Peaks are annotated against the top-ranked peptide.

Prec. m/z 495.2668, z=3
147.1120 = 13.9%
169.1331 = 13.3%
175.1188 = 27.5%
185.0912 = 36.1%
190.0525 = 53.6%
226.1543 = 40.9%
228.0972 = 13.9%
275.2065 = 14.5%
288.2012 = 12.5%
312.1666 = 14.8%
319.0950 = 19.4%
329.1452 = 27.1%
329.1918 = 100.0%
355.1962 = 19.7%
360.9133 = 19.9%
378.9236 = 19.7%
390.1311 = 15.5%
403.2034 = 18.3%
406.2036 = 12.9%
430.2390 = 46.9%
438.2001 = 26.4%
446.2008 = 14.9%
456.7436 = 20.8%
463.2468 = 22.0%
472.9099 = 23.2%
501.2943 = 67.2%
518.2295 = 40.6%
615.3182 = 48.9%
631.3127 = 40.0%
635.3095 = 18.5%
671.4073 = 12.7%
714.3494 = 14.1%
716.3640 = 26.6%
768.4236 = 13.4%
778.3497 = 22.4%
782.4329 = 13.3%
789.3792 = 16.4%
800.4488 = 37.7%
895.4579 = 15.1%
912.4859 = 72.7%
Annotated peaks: 329.1918 is y3, 912.4859 is y9, 615.3182 is y6, 430.2390 is y4, 175.1188 is y1, 329.1452 is b4-H2O, 716.3640 is y7, 456.7436 is y9++, 895.4579 is y9-NH3, 312.1666 is y3-NH3, 228.0972 is b3-H2O, 768.4236 is b8
Sequence: SGTTPKPVTNATPGR
P(correct): 90%
Error: -0.3 ppm; Bond coverage: 6 of 14; Protein match: Cell division cycle 5-like protein (Cdc5l, O08837); Protein positions: 427-441; Taxon: Rattus norvegicus; Observed mass: 1482.779 Da

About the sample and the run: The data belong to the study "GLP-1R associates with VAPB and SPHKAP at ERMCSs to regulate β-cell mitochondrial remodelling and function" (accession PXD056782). The sample is from Rattus norvegicus. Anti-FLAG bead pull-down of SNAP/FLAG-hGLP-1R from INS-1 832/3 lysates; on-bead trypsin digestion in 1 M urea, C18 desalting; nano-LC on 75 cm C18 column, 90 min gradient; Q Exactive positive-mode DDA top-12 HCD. Enzyme used for proteolysis: trypsin. Instrument: Q Exactive (fragmentation by HCD).